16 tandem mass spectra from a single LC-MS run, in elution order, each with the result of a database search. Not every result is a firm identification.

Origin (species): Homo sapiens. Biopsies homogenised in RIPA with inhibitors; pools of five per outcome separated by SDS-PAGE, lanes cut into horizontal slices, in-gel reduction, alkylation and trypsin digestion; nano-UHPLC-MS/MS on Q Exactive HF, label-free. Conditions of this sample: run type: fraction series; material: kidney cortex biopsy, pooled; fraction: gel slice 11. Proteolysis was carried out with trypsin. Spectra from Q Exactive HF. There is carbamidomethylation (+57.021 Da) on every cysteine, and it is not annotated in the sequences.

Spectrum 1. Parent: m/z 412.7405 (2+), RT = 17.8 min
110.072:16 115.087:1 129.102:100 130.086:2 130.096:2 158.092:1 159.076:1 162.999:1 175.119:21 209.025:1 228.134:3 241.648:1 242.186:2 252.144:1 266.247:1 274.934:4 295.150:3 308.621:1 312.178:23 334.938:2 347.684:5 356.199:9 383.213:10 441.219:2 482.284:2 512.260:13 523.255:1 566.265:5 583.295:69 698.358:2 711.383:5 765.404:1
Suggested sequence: LKAAEHR
Est. probability: 0.99
Molecular formula: C35H61N13O10; Theoretical neutral mass: 823.4664 Da; Stretches of unproven order: none
What each peak is:
* 583.295 = y5
* 312.178 = y2
* 175.119 = y1
* 110.072 = imm. H
* 512.260 = y4
* 356.199 = y6 2+
* 347.684 = y6-NH3 2+
* 566.265 = y5-NH3
* 711.383 = y6
* 295.150 = y2-NH3
* 242.186 = b2
* 441.219 = y3
* 158.092 = y1-NH3

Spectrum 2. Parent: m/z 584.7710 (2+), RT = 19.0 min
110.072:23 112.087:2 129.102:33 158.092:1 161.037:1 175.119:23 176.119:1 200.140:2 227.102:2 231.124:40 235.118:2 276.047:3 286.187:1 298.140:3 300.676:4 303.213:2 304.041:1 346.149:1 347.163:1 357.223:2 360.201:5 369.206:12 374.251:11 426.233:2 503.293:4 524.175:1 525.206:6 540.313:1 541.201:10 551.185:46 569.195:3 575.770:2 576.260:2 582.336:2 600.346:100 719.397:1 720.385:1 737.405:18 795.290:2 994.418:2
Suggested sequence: MMMQSGEAKR
Est. probability: 0.90
Molecular formula: C45H81N15O15S3; Theoretical neutral mass: 1167.5199 Da; Stretches of unproven order: M1-G6
What each peak is:
* 175.119 = y1
* 374.251 = y3
* 503.293 = y4
* 576.260 = parent-NH3 2+
* 795.290 = b7
* 994.418 = b9
* 303.213 = y2
* 357.223 = y3-NH3
* 112.087 = imm. R-NH3
* 158.092 = y1-NH3
* 286.187 = y2-NH3

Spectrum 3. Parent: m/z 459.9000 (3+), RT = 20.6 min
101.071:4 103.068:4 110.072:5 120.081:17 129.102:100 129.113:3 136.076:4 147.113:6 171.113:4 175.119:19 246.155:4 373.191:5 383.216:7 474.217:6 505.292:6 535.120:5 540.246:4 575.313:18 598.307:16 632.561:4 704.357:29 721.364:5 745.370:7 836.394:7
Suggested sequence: VKADQDSEAMKR
Est. probability: 0.90
Molecular formula: C55H96N18O21S; Theoretical neutral mass: 1376.6718 Da; Stretches of unproven order: V1-A3, D4-Q5, S7-E8, A9-K11
What each peak is:
* 175.119 = y1
* 836.394 = y7
* 474.217 = y8-NH3 2+
* 505.292 = y4
* 721.364 = y6
* 540.246 = y9 2+
* 101.071 = imm. Q
* 129.113 = imm. R

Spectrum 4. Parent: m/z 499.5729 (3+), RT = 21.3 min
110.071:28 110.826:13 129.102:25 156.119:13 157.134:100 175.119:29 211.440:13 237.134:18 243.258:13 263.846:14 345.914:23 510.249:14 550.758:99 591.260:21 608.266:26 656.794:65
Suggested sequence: AIPDTRHDQCQR
Est. probability: 0.90
Molecular formula: C59H97N23O21S; Theoretical neutral mass: 1495.6950 Da; Stretches of unproven order: A1-I2, T5-D8, Q9-Q11
What each peak is:
* 157.134 = a2
* 550.758 = y8 2+
* 656.794 = y10 2+
* 175.119 = y1
* 110.071 = imm. H
* 608.266 = y9 2+
* 591.260 = y4

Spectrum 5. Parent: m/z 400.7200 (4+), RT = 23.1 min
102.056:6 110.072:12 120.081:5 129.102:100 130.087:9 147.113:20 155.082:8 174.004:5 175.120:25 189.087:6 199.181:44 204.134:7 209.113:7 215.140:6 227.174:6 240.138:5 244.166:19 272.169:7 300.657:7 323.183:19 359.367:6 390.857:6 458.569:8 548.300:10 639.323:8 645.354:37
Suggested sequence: IIPGSKEETPSKEGK
Est. probability: 0.90
Molecular formula: C69H118N18O25; Theoretical neutral mass: 1598.8516 Da; Stretches of unproven order: P3-T9, S11-E13
What each peak is:
* 129.102 = y1-H2O
* 199.181 = a2
* 645.354 = y6
* 147.113 = y1
* 323.183 = y6 2+
* 548.300 = y5
* 130.087 = y1-NH3
* 458.569 = y13 3+
* 155.082 = int PG
* 204.134 = y2
* 102.056 = imm. E
* 227.174 = b2

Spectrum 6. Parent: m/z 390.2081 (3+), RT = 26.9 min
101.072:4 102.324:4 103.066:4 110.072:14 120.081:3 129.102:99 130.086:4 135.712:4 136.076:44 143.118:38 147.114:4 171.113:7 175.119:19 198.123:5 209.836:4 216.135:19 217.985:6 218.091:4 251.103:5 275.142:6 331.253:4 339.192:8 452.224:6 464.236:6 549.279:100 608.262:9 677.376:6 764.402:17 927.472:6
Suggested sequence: AGIYSKPGGYR
Est. probability: 0.99
Molecular formula: C53H81N15O15; Theoretical neutral mass: 1167.6037 Da; Stretches of unproven order: A1-I3, G8-Y10
What each peak is:
* 549.279 = y5
* 136.076 = imm. Y
* 143.118 = int GI-CO
* 216.135 = int SK
* 175.119 = y1
* 764.402 = y7
* 339.192 = y6 2+
* 171.113 = int GI
* 452.224 = y4
* 464.236 = y8 2+
* 275.142 = y5 2+
* 927.472 = y8
* 677.376 = y6
* 251.103 = int YS
* 198.123 = int SK-H2O
* 101.072 = a2

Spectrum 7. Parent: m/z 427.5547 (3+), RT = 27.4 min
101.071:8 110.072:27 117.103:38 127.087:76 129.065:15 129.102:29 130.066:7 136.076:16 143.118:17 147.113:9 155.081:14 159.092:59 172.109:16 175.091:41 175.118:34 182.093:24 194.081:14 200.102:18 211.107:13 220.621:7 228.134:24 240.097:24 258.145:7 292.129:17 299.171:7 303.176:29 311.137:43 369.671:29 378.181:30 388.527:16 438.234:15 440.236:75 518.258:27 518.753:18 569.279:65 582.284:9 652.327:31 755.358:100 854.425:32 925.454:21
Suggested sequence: VQQAVWEHQR
Est. probability: 0.99
Molecular formula: C56H85N19O16; Theoretical neutral mass: 1279.6422 Da; Stretches of unproven order: V1-Q2
What each peak is:
* 755.358 = y5
* 440.236 = y3
* 569.279 = y4
* 159.092 = imm. W
* 175.118 = y1
* 854.425 = y6
* 378.181 = y5 2+
* 369.671 = y5-NH3 2+
* 303.176 = y2
* 518.258 = y8-H2O 2+
* 110.072 = imm. H
* 228.134 = b2
* 925.454 = y7
* 518.753 = y8-NH3 2+
* 200.102 = int QA
* 172.109 = int QA-CO
* 211.107 = b2-NH3
* 582.284 = y9-H2O 2+
* 101.071 = imm. Q
* 220.621 = y3 2+
* 299.171 = int QAV

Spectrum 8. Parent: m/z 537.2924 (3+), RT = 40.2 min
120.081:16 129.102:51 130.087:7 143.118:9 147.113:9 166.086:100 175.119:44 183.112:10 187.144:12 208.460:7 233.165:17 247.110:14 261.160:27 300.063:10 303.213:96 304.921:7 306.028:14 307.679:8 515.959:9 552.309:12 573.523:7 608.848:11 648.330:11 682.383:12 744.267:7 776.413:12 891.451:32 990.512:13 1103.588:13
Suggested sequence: VM(ox)FLLVDKETDKR
Est. probability: 0.99
Molecular formula: C71H120N18O22S; Theoretical neutral mass: 1608.8545 Da; Stretches of unproven order: V1-M2, E9-D11
What each peak is:
* 303.213 = y2
* 175.119 = y1
* 891.451 = y7
* 261.160 = int FL
* 233.165 = int FL-CO
* 120.081 = imm. F
* 247.110 = b2
* 990.512 = y8
* 1103.588 = y9
* 776.413 = y6
* 682.383 = y11 2+
* 552.309 = y9 2+
* 608.848 = y10 2+
* 648.330 = y5
* 183.112 = b2-CH4SO
* 515.959 = parent-CH4SO 3+

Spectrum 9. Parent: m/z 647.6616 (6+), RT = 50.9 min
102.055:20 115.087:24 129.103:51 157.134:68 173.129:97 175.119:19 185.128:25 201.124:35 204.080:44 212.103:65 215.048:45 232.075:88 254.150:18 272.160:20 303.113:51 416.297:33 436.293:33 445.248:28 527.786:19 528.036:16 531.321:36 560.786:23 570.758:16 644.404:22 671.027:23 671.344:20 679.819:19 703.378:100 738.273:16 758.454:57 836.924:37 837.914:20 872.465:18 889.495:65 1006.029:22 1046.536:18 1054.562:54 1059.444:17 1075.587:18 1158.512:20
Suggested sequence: ACALSIEESCRPGDKVPPIKPNAGEESVMNLDKLR
Est. probability: 0.90
Molecular formula: C163H274N48O55S3; Theoretical neutral mass: 3879.9281 Da; Stretches of unproven order: A1-C2, L4-V16, P18-K20, P21-E26, S27-V28, K33-L34
What each peak is:
* 703.378 = y19 3+
* 173.129 = int LS-CO
* 232.075 = b2
* 157.134 = int AL-CO
* 212.103 = int PN
* 889.495 = y7
* 758.454 = y6
* 1054.562 = y19 2+
* 303.113 = b3
* 204.080 = a2
* 836.924 = y15 2+
* 531.321 = y4
* 201.124 = int LS
* 436.293 = int PPIK
* 416.297 = y3
* 445.248 = y7 2+
* 185.128 = int AL
* 671.027 = y18 3+
* 644.404 = y5
* 1006.029 = y18 2+
* 272.160 = int ALS
* 102.055 = imm. E
* 175.119 = y1
* 1075.587 = y9
* 254.150 = int ALS-H2O
* 872.465 = y7-NH3

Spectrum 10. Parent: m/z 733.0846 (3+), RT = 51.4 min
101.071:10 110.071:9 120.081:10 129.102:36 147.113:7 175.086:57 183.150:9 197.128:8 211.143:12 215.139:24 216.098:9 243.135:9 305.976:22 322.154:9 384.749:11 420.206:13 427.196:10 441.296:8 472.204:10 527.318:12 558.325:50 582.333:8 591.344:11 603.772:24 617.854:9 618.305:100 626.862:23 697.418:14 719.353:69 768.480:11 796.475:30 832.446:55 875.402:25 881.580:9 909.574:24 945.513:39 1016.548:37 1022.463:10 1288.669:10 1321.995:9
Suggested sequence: AKRPLMVLGSQALLTPTSADK
Est. probability: 0.99
Molecular formula: C96H169N27O29S; Theoretical neutral mass: 2196.2300 Da; Stretches of unproven order: A1-M6, G9-S10, P16-T17, S18-D20
What each peak is:
* 618.305 = y6
* 719.353 = y7
* 832.446 = y8
* 945.513 = y9
* 1016.548 = y10
* 129.102 = y1-H2O
* 796.475 = b7
* 215.139 = int LT
* 909.574 = b8
* 626.862 = b12 2+
* 697.418 = b6
* 420.206 = y4
* 211.143 = int PL
* 527.318 = b10 2+
* 591.344 = b11 2+
* 1288.669 = y13
* 101.071 = imm. Q
* 472.204 = int PTSAD
* 617.854 = b12-H2O 2+
* 183.150 = int PL-CO
* 216.098 = int SQ
* 582.333 = b11-H2O 2+
* 197.128 = int LT-H2O
* 147.113 = y1

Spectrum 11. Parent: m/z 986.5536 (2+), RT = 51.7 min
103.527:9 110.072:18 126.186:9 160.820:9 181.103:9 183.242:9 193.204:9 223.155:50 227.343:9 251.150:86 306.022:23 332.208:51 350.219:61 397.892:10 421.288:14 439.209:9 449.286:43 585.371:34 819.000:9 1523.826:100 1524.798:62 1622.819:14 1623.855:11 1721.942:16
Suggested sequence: HLVVPNAQTGQLEPLLSR
Est. probability: 0.60
What each peak is:
* 1523.826 = y14
* 251.150 = b2
* 350.219 = b3
* 332.208 = b3-H2O
* 223.155 = a2
* 449.286 = b4
* 585.371 = y5
* 110.072 = imm. H
* 1721.942 = y16

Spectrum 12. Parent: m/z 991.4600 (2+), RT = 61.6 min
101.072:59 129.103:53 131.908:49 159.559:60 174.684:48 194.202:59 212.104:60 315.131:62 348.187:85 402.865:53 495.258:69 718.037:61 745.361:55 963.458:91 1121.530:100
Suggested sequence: GEQTSSGTLSAFASYFNSK
Est. probability: 0.90
Molecular formula: C86H128N22O32; Theoretical neutral mass: 1980.9065 Da; Stretches of unproven order: G1-Q3, T4-L9, S10-A11, F12-A13, S14-Y15, N17-K19
What each peak is:
* 1121.530 = y10
* 963.458 = y8
* 348.187 = y3
* 495.258 = y4
* 315.131 = b3
* 101.072 = imm. Q
* 745.361 = y6
* 129.103 = y1-H2O

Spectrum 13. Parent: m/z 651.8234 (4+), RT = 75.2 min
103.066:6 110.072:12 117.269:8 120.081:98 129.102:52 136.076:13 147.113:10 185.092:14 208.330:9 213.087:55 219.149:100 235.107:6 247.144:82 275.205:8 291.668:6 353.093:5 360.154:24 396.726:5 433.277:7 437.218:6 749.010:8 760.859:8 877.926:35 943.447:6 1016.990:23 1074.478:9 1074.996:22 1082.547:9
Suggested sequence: FVIPDFMSFTSHIDELYESAKK
Est. probability: 0.90
Molecular formula: C121H178N26O36S; Theoretical neutral mass: 2603.2618 Da; Stretches of unproven order: F1-V2, P4-D5, S8-I13, D14-E18, S19-A20
What each peak is:
* 219.149 = a2
* 120.081 = imm. F
* 247.144 = b2
* 213.087 = int PD
* 129.102 = y1-H2O
* 877.926 = y15 2+
* 360.154 = int PDF
* 1016.990 = y17 2+
* 185.092 = int PD-CO
* 136.076 = imm. Y
* 110.072 = imm. H
* 147.113 = y1
* 1082.547 = y9
* 275.205 = y2
* 749.010 = y19 3+
* 433.277 = y4
* 943.447 = y16 2+
* 235.107 = int SF

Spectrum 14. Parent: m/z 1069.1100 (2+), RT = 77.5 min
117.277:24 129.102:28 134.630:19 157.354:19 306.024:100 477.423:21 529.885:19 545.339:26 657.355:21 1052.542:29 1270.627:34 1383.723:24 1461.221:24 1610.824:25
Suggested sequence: VKSVINLLFAAYTGDVSALR
Est. probability: 0.90
Molecular formula: C98H161N25O28; Theoretical neutral mass: 2136.1943 Da; Stretches of unproven order: V1-I5, N6-L7, F9-A10, A11-D15, V16-R20
What each peak is:
* 1270.627 = y12
* 1052.542 = y10
* 545.339 = y5
* 1610.824 = y15
* 1383.723 = y13

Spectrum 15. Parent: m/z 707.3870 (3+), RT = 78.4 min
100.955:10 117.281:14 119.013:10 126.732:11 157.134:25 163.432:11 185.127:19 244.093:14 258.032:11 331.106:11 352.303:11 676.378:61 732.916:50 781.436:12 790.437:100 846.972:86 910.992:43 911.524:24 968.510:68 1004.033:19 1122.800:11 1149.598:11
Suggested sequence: LADGAIDLYAMVVVLSRASR
Est. probability: 0.90
Molecular formula: C93H158N26O28S; Theoretical neutral mass: 2119.1460 Da; Stretches of unproven order: G4-A5, Y9-R20
What each peak is:
* 790.437 = y14 2+
* 846.972 = y15 2+
* 968.510 = y18 2+
* 676.378 = y12 2+
* 732.916 = y13 2+
* 910.992 = y17 2+
* 157.134 = a2
* 1004.033 = y19 2+
* 185.127 = b2
* 244.093 = int ADG
* 781.436 = y14-H2O 2+

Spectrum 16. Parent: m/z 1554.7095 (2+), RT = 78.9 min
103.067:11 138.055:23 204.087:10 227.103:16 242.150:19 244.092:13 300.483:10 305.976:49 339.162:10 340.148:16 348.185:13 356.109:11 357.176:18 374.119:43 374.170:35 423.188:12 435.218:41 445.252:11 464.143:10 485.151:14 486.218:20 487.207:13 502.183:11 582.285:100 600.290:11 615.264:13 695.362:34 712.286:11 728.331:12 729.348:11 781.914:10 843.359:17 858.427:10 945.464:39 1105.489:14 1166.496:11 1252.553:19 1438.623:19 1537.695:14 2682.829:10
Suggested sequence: LQDEELDPEFVQQVADFCSYIFSNSK
Est. probability: 0.99
Molecular formula: C138H202N32O48S; Theoretical neutral mass: 3107.4070 Da; Stretches of unproven order: L1-Q2, P8-Q13, A15-D16, N24-K26
What each peak is:
* 582.285 = y5
* 374.119 = int DEE
* 435.218 = y4
* 945.464 = y8
* 374.170 = int PEF
* 695.362 = y6
* 486.218 = b4
* 1252.553 = y10
* 1438.623 = y12
* 242.150 = b2
* 357.176 = b3
* 843.359 = b7
* 340.148 = b3-NH3
* 227.103 = int PE
* 1105.489 = y9
* 1537.695 = y13
* 244.092 = int QD
* 348.185 = y3
* 615.264 = b5
* 728.331 = b6
* 729.348 = int PEFVQQ
* 356.109 = int DEE-H2O
* 339.162 = b3-H2O
* 858.427 = y7